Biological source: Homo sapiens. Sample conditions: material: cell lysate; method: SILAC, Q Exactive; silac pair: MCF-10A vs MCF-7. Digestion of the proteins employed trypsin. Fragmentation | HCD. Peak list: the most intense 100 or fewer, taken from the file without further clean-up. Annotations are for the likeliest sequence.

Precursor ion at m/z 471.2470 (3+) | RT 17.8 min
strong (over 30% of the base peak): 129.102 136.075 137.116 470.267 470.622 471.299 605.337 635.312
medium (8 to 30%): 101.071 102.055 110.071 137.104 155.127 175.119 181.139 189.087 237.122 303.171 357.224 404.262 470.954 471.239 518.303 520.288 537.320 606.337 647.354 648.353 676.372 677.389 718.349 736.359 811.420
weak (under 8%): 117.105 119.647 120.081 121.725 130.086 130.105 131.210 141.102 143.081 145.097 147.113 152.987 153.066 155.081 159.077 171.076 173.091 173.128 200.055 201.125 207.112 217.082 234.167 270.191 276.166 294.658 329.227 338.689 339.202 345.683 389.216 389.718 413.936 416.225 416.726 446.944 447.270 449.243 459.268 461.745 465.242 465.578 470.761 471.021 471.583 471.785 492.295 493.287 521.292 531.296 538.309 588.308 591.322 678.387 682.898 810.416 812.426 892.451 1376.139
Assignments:
136.08 → immonium Y
175.12 → y1
270.19 → b2
276.17 → y2
294.66 → y5-NH3++
303.17 → y5++
329.23 → a3
338.69 → y6++
357.22 → b3
389.22 → y7++
404.26 → y3
465.24 → precursor-H2O+++
465.58 → precursor-H2O+++ M+1
492.30 → a4
518.30 → y4
520.29 → b4
521.29 → b4 M+1
588.31 → y5-NH3
605.34 → y5
606.34 → y5 M+1
635.31 → b5
676.37 → y6
718.35 → b6-H2O
736.36 → b6
892.45 → y8
First choice: RLSYN(+0.98)TASNKTR (almost certain)
PTMs: deamidation on N5
Formula: C58H98N20O21
Theoretical neutral mass: 1410.7215 Da
Error: -1.7 ppm
Intensity explained: 31%
Cleavages seen: 10 of 11
Residues the ladder does not order: R1-L2